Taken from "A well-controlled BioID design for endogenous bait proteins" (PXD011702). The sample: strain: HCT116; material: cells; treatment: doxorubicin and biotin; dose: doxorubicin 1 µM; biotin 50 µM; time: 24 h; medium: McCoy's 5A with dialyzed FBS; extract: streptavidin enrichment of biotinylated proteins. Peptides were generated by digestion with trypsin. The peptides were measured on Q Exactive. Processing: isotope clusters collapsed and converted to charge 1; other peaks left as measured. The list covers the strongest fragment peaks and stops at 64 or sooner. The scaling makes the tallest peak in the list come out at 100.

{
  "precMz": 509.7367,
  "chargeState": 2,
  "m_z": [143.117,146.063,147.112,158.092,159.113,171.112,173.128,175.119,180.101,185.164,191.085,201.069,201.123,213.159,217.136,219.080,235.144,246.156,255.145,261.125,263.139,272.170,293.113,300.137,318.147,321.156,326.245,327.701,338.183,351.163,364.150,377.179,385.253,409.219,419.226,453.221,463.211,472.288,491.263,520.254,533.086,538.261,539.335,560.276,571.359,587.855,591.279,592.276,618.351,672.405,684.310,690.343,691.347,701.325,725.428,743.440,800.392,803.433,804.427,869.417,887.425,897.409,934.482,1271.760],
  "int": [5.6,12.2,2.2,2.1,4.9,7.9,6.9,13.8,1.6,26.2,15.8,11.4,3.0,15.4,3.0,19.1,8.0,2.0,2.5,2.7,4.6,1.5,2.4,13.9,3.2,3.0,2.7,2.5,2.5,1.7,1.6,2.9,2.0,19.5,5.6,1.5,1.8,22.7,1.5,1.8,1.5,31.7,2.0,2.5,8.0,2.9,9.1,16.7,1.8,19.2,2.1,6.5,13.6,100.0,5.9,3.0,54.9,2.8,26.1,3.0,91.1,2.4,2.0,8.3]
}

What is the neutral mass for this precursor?
In daltons, 1017.459, from (m/z − 1.00728) × 2.

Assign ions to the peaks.
ion	m/z
y1 +R	175.119
y2 +Y	338.183
y3 +A	409.219
y4 +E	538.261
y5 +Y	701.325
y5^2	351.163
y6 +V	800.392
y7 +S	887.425
b2 +MS	219.080
b3 +V	318.147
y1-17	158.092
y2-17	321.156
y4-18	520.254
y7-18	869.417
b2-18	201.069
b3-18	300.137
a2	191.085
int(VY-28)	235.144
int(VY)	263.139
int(YE)	293.113
int(YEA)	364.150

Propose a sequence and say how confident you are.
MSVYEAYR
Posterior probability: 99%

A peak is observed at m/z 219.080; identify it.
The signal at m/z 219.080 is annotated b2: the first 2 residues (MS), charge 1+.

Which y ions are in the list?
y1, y2, y3, y4, y5, y6 and y7.